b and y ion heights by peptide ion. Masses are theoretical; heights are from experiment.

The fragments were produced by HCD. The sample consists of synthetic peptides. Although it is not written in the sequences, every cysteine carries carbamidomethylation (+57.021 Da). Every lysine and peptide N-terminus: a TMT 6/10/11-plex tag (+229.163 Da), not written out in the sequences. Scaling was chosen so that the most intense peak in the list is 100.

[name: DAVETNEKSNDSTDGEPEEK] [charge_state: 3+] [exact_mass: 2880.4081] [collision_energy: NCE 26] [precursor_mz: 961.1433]
mass/charge  int  assignment
345.197  18  b1
376.276  22  y1
416.234  9  b2
505.318  10  y2
515.303  9  b3
644.345  7  b4
673.372  15  b8(2+)
716.888  6  b9(2+)
731.414  53  y4
773.909  12  b10(2+)
831.423  88  b11(2+)
917.478  62  y6
947.476  24  y13(2+)
982.976  100  b14(2+)
1011.487  9  b15(2+)
1011.997  6  y14(2+)
1076.008  47  b16(2+)
1119.542  6  y16(2+)
1184.064  5  y17(2+)
1220.584  23  y9

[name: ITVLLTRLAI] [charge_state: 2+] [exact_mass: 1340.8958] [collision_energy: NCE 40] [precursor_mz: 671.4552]
mass/charge  int  assignment
132.102  11  y1
203.139  18  y2
316.223  2  y3
343.254  100  b1
400.274  8  y7(2+)
444.302  42  b2
472.324  8  y4
513.847  44  b7(2+)
543.370  58  b3
570.389  9  b8(2+)
573.372  12  y5
605.908  10  b9(2+)
656.454  80  b4
686.456  14  y6
769.539  35  b5
799.540  14  y7
870.586  9  b6
898.608  11  y8
999.656  46  y9
1026.687  1  b7
1139.771  2  b8

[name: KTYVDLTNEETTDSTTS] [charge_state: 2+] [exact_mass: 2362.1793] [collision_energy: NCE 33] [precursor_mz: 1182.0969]
mass/charge  int  assignment
207.098  17  y2
308.145  4  y3
395.177  3  y4
510.204  1  y5
587.428  36  b1
611.252  5  y6
688.476  12  b2
697.408  42  b8(2+)
712.300  4  y7
761.930  84  b9(2+)
826.451  100  b10(2+)
851.539  22  b3
876.975  47  b11(2+)
927.498  13  b12(2+)
950.608  31  b4
985.012  68  b13(2+)
1028.528  18  b14(2+)
1065.635  79  b5
1079.052  3  b15(2+)
1178.719  25  b6
1279.766  18  b7
1393.809  12  b8
1522.852  10  b9
1651.894  6  b10

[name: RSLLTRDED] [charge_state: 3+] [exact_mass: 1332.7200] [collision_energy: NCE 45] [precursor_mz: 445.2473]
mass/charge  int  assignment
134.045  45  y1
193.639  100  b1(2+)
237.155  39  b2(2+)
263.087  9  y2
293.697  31  b3(2+)
350.239  40  b4(2+)
400.763  34  b5(2+)
478.814  6  b6(2+)
534.215  17  y4
586.387  13  b3
635.263  74  y5
699.471  7  b4
748.347  44  y6
800.519  11  b5
861.431  8  y7
948.463  12  y8

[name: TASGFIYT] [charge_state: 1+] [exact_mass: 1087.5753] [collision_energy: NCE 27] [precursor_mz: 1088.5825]
mass/charge  int  assignment
283.129  2  y2
331.218  23  b1
402.255  32  b2
489.287  28  b3
546.308  32  b4
693.377  100  b5
806.461  90  b6
969.524  19  b7

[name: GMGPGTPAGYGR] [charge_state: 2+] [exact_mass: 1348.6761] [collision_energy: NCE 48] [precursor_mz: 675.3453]
mass/charge  int  assignment
175.119  67  y1
232.140  17  y2
287.192  100  b1
361.185  49  y7(2+)
395.204  9  y3
418.232  46  b2
452.225  13  y4
475.254  68  b3
523.262  6  y5
532.253  1  y11(2+)
572.306  5  b4
620.315  26  y6
629.328  34  b5
721.363  2  y7
730.376  22  b6
778.384  2  y8
875.437  4  y9
898.465  3  b8
932.458  4  y10
955.487  2  b9
1063.499  1  y11

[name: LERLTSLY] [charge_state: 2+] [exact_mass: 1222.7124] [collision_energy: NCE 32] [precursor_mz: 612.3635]
mass/charge  int  assignment
182.081  34  y1
295.165  20  y2
343.254  12  b1
371.245  7  b4(2+)
382.197  2  y3
421.768  17  b5(2+)
465.285  56  b6(2+)
472.297  19  b2
521.827  100  b7(2+)
628.398  5  b3
741.482  2  b4
752.430  22  y6
842.530  5  b5
881.473  24  y7
929.562  16  b6
1042.646  13  b7

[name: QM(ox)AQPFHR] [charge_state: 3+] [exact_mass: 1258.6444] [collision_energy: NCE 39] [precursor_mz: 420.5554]
mass/charge  int  assignment
120.081  2  immonium F
156.593  2  y2(2+)
175.119  36  y1
278.653  5  y4(2+)
312.178  16  y2
358.229  100  b1
459.246  17  y3
505.264  50  b2
556.299  81  y4
576.301  16  b3
684.358  2  y5
704.360  3  b4

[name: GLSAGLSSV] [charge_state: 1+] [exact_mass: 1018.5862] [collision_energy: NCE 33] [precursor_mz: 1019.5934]
mass/charge  int  assignment
205.118  2  y2
287.192  35  b1
292.150  3  y3
400.276  68  b2
487.308  80  b3
533.293  1  y6
558.345  62  b4
615.366  100  b5
620.325  1  y7
728.450  72  b6
815.482  44  b7
902.514  18  b8

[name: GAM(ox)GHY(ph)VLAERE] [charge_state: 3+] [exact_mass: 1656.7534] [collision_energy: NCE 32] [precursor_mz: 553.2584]
mass/charge  int  assignment
148.060  3  y1
350.176  74  b5(2+)
358.229  6  b2
433.204  14  y3
471.691  100  b6(2+)
504.241  70  y4
505.264  22  b3
521.225  55  b7(2+)
548.745  29  y8(2+)
562.286  22  b4
577.255  14  y9(2+)
577.767  25  b8(2+)
613.286  9  b9(2+)
617.325  68  y5
650.773  2  y10(2+)
677.807  6  b10(2+)
699.345  5  b5
716.394  63  y6
959.423  50  y7

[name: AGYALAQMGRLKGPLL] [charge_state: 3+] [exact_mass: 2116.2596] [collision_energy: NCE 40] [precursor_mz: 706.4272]
mass/charge  int  assignment
132.102  3  y1
245.186  6  y2
301.207  33  b1
342.239  9  y3
358.229  27  b2
399.260  6  y4
521.292  46  b3
541.866  4  y8(2+)
592.329  100  b4
607.386  4  y9(2+)
624.840  13  b10(2+)
705.413  61  b5
706.934  13  y11(2+)
756.518  23  y5
763.476  5  y12(2+)
776.450  39  b6
798.995  8  y13(2+)
869.602  11  y6
880.526  7  y14(2+)
888.521  4  b13(2+)
904.509  22  b7
909.037  17  y15(2+)
1035.549  6  b8
1092.571  4  b9
1213.765  8  y9
1341.824  6  y10
1361.756  4  b11
1412.861  12  y11
1525.945  4  y12

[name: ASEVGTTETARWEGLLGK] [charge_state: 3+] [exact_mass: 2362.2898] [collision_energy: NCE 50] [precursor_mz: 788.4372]
mass/charge  int  assignment
301.207  56  b1
376.276  39  y1
388.239  41  b2
433.297  40  y2
517.282  100  b3
546.381  20  y3
616.350  32  b4
659.465  3  y4
673.372  34  b5
716.487  10  y5
774.419  20  b6
845.529  5  y6
875.467  10  b7
1004.510  10  b8
1105.557  3  b9

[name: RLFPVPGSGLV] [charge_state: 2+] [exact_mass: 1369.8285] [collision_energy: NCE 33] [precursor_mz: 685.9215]
mass/charge  int  assignment
118.086  4  y1
231.170  11  y2
288.192  1  y3
375.224  2  y4
386.271  7  b1
421.776  26  b5(2+)
432.245  1  y5
470.303  13  b6(2+)
498.813  11  b7(2+)
499.355  2  b2
529.298  89  y6
542.329  22  b8(2+)
570.840  100  b9(2+)
627.382  94  b10(2+)
628.366  3  y7
646.424  17  b3
725.419  5  y8
743.477  3  b4
842.545  56  b5
872.488  2  y9
996.619  4  b7
1083.651  4  b8
1140.673  17  b9
1253.757  2  b10

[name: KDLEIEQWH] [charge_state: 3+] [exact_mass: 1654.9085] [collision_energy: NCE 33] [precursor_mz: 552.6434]
mass/charge  int  assignment
156.077  100  y1
294.218  2  b1(2+)
342.156  13  y2
351.731  29  b2(2+)
408.273  4  b3(2+)
470.215  1  y3
472.794  39  b4(2+)
529.337  25  b5(2+)
587.428  1  b1
593.858  71  b6(2+)
599.257  1  y4
657.887  95  b7(2+)
702.455  2  b2
712.341  1  y5
750.927  13  b8(2+)
944.582  4  b4
954.468  1  y7
1057.666  2  b5
1186.708  6  b6
1314.767  3  b7